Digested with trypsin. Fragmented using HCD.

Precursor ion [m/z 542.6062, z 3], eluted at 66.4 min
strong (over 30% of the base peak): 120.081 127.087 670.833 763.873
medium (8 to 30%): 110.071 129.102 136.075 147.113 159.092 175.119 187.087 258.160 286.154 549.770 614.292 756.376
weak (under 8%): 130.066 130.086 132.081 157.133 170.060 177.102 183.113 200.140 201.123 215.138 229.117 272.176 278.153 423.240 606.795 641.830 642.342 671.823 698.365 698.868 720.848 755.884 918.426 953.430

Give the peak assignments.
175.119,y1
423.240,y3
549.770,y8++
614.292,y9++
670.833,y10++
763.873,y11++
286.154,b2
258.160,a2
120.081,immonium F
159.092,immonium W

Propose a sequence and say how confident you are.
* VWIEQFERDFTR | 99%

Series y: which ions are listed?
y1, y3, y8, y9, y10 and y11.